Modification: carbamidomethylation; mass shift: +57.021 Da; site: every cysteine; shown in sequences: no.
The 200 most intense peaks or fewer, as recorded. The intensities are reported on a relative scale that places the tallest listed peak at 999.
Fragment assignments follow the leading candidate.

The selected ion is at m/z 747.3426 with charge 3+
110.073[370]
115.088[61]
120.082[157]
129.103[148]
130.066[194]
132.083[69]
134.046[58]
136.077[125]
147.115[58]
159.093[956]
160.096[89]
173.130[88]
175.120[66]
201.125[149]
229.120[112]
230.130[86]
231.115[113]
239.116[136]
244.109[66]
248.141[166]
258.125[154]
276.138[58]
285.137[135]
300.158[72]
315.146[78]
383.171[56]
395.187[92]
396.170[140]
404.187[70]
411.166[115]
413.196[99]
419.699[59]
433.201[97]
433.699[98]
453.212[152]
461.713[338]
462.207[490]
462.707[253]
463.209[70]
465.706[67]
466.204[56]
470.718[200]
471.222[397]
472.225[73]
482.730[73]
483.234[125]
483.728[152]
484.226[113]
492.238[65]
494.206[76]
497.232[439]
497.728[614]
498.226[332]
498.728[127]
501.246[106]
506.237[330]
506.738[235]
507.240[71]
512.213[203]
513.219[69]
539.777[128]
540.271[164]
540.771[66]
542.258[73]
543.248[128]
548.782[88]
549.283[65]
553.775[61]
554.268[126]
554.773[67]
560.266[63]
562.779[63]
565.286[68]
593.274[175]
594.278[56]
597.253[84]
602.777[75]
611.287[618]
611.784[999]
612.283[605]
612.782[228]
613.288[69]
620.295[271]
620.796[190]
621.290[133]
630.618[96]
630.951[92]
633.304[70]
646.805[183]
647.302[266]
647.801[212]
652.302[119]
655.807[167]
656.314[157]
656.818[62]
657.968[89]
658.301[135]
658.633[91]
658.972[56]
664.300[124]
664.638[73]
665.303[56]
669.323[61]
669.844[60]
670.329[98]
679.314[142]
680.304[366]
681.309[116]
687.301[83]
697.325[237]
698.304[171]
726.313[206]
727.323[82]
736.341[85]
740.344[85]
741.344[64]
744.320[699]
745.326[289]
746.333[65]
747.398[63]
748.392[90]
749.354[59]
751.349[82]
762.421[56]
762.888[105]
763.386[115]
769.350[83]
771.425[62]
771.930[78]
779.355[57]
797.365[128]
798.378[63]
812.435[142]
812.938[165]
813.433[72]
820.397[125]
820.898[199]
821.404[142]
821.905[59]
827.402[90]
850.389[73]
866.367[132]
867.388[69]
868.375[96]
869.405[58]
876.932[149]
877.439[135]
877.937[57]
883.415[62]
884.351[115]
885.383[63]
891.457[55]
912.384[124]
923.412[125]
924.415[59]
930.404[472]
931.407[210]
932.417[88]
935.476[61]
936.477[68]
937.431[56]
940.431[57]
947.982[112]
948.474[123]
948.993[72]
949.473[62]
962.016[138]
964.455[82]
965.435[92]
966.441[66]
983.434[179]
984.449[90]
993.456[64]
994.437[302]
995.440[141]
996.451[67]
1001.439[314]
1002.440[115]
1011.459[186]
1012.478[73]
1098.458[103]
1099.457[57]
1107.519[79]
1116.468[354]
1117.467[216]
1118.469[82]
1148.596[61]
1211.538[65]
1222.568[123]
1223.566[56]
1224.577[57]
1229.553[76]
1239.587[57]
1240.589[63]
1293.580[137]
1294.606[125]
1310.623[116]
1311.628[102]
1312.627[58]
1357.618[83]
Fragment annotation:
ion	m/z
y1 +D	134.046
y4 +HTV	471.222
y6 +SE	687.301
y7 +G	744.320
y8 +W	930.404
y8^2	465.706
y9 +A	1001.439
y10 +D	1116.468
y11 +I	1229.553
y13 +GA	1357.618
y13^2	679.314
b2 +QF	276.138
b3 +H	413.196
b4 +F	560.266
b5 +H	697.325
b6 +W	883.415
b7 +G	940.431
b7^2	470.718
b8 +A	1011.459
b8^2	506.237
b9^2 +I	562.779
b10 +D	1239.587
b10^2	620.295
b11 +A	1310.623
b11^2	655.807
y4-18	453.212
y7-18	726.313
y8-18	912.384
y9-18	983.434
y10-18	1098.458
y11-18	1211.538
b2-18	258.125
b3-18	395.187
b3-17	396.170
b4-18	542.258
b5-17	680.304
b6-18^2	433.201
b7-18^2	461.713
b7-17^2	462.207
b8-18	993.456
b8-17	994.437
b8-18^2	497.232
b8-17^2	497.728
b9-17	1107.519
b9-18^2	553.775
b9-17^2	554.268
b10-18^2	611.287
b10-17^2	611.784
b11-17	1293.580
b11-18^2	646.805
b11-17^2	647.302
b12-17^2	740.344
a2	248.141
int. TV-28	173.130
int. TV	201.125
int. ID	229.120
int. HT	239.116
int. WG	244.109
int. FH	285.137
int. AID	300.158
int. WGA	315.146
int. GSEH	411.166
imm. H	110.073
imm. F	120.082
imm. W	159.093
imm. W+i	160.096
b6-18^2+i	433.699
b7-17^2+i	462.707
b7-17^2+2i	463.209
y8^2+i	466.204
y4+i	472.225
b8-17^2+i	498.226
b8-17^2+2i	498.728
b8^2+i	506.738
b8^2+2i	507.240
b9-17^2+i	554.773
b10-17^2+i	612.283
b10-17^2+2i	612.782
b10-17^2+3i	613.288
b10^2+i	620.796
b11-17^2+i	647.801
b11^2+i	656.314
b11^2+2i	656.818
b5-17+i	681.309
y7-18+i	727.323
y7+i	745.326
y7+2i	746.333
y8+i	931.407
y8+2i	932.417
b8-17+i	995.440
b8-17+2i	996.451
y9+i	1002.440
y10-18+i	1099.457
y10+i	1117.467
y10+2i	1118.469
b10+i	1240.589
b11+i	1311.628
b11+2i	1312.627
Ranking:
- QFHFHWGAIDAWGSEHTVD | 99%
Modified residues: none
Elemental formula: C104H134N28O29
Calculated monoisotopic mass: 2238.9872 Da
Precursor error: +8.4 ppm
Matched intensity: 66%
Cleavages seen: 14 of 18
Protein: Carbonic anhydrase 5B, mitochondrial (CA5B, Q9Y2D0)
Position in protein: 128-146
Taxon: Homo sapiens
Order not fixed by the main ion series: Q1-F2, S14-E15, H16-V18

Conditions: The material is from Homo sapiens. Tandem mass spectra were obtained by HCD.